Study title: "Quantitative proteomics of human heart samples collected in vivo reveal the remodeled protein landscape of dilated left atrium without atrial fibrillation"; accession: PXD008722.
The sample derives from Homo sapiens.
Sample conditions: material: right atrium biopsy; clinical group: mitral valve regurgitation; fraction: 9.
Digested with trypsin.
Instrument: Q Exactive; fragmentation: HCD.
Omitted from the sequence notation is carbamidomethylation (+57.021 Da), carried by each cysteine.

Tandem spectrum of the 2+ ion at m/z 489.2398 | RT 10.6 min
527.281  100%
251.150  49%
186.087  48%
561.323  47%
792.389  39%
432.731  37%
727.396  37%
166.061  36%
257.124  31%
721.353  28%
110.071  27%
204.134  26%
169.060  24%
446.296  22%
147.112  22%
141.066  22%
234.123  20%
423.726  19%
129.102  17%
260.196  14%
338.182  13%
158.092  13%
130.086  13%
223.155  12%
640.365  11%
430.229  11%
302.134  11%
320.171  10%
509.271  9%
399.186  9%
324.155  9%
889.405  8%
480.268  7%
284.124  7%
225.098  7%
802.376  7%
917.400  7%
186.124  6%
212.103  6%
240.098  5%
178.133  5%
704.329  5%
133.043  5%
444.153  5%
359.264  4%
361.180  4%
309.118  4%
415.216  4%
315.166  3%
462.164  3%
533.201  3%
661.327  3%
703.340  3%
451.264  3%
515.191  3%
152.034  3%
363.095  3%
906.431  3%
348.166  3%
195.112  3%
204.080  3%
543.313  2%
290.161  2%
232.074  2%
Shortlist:
1) ANACN[+0.9840]SVIK (0.99)
PTMs: deamidation on N5; Molecular formula: C39H68N12O15S; Theoretical neutral mass: 976.4648 Da; Matched intensity: 42%; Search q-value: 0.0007; Source protein: Sarcoplasmic/endoplasmic reticulum calcium ATPase 2 (ATP2A2, P16615); Location: 468-476; Organism: Homo sapiens; Observed mass: 976.465 Da; Residues the ladder does not order: none
Marked peaks:
ion	m/z
y1	147.11
y2	260.20
y3	359.26
y4	446.30
y5	561.32
y6	721.35
y6++	361.18
y7	792.39
y8	906.43
b2	186.09
b3	257.12
y1-H2O	129.10
y1-NH3	130.09
y5-H2O	543.31
y6-H2O	703.34
y6-NH3	704.33
y8-NH3	889.41
b2-NH3	169.06
b3-NH3	240.10
a2	158.09
internal N[+0.9840]SV-H2O	284.12
internal N[+0.9840]SV	302.13
internal CN[+0.9840]S	363.10
internal N[+0.9840]SVI	415.22
internal CN[+0.9840]SV	462.16
imm(C(cam))	133.04